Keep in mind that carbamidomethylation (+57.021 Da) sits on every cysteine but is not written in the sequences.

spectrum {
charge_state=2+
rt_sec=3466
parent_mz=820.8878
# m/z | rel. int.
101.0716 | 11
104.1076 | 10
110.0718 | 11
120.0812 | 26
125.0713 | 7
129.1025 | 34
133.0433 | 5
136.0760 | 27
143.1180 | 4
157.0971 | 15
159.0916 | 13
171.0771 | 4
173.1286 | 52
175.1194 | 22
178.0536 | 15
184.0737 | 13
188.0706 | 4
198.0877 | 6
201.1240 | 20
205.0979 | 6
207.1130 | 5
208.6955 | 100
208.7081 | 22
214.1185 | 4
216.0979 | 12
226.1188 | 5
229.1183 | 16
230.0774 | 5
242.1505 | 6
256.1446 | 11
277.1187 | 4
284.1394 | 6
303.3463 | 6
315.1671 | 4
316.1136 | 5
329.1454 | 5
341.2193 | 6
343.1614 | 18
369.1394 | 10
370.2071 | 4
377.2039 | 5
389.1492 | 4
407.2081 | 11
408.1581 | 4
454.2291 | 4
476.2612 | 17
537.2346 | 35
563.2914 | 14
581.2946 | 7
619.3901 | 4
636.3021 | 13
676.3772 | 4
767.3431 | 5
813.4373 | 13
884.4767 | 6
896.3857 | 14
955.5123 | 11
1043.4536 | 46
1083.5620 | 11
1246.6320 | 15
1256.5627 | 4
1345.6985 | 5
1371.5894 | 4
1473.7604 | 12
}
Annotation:
377.2039 y3 +TEK
537.2346 y4 +C
636.3021 y5 +V
767.3431 y6 +M
896.3857 y7 +E
1043.4536 y8 +F
1256.5627 y10 +NV
1371.5894 y11 +D
157.0971 b2 +GV
581.2946 b6-NH3
129.1025 a2
329.1454 internal DNV
343.1614 internal IDN
408.1581 internal FEM
120.0812 imm F
133.0433 imm C(cam)
Candidate: GVIDNVFEMVCTEK
P(correct): 0.99
PTMs: only the fixed ones
Formula: C70H113N17O24S2
Calculated monoisotopic mass: 1639.7586 Da
Error: +1.5 ppm
Order not fixed by the main ion series: G1-V2, N5-V6, T12-K14

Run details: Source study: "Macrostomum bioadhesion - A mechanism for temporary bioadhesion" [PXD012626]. Material from Macrostomum lignano was analysed. The sample: strain: DV1; material: tail tissue; extract: deglycosylated. The peptides come from proteins digested with trypsin. Instrument: Q Exactive (fragmentation by HCD).